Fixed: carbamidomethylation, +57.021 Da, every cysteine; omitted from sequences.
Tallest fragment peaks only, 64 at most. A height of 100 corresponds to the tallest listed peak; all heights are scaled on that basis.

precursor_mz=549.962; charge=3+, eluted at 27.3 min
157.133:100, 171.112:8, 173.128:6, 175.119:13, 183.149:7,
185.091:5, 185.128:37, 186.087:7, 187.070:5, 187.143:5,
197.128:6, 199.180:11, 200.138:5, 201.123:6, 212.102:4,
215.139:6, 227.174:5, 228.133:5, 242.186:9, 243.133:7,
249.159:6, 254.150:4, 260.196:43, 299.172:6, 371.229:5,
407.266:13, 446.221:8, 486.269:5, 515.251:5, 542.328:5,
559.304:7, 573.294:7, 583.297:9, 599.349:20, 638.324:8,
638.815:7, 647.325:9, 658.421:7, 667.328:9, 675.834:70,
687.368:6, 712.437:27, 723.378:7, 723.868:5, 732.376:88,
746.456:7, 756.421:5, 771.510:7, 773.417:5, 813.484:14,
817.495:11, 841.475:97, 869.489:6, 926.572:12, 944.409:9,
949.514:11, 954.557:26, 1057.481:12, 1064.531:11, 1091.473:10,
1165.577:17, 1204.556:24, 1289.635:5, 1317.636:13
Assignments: y2 +LK = 260.196; y3 +F = 407.266; y8 = 949.514; y9 +D = 1064.531; y10 +T = 1165.577; y10++ = 583.297; y11++ +Q = 647.325; y12++ +G = 675.834; y13++ +L = 732.376; b2 +AI = 185.128; y2-H2O = 242.186; y11-H2O++ = 638.324; y11-NH3++ = 638.815; y12-NH3++ = 667.328; y13-H2O++ = 723.378; y13-NH3++ = 723.868; a2 = 157.133; LG internal = 171.112; GQ internal = 186.087; DA internal = 187.070; IL-CO internal = 199.180; IL internal = 227.174; LGQ internal = 299.172
Best hit: AILGQTDAAREDFLK (0.99)
Formula: C72H118N20O24; Bonds covered: 8 of 14; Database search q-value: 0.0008; From protein: peptidylprolyl isomerase (LOC104246723, A0A1U7Y9V2); Observed mass: 1646.864 Da; Residues whose order the peaks leave open: A1-I2, A8-D12, L14-K15

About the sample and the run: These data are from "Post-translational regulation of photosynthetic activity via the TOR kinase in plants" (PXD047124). Sample origin: Nicotiana benthamiana. The sample: material: leaf; treatment: biotin labelling; extract: streptavidin enrichment of biotinylated proteins. The enzyme used for digestion was trypsin. Note that the data were acquired on Q Exactive with HCD fragmentation.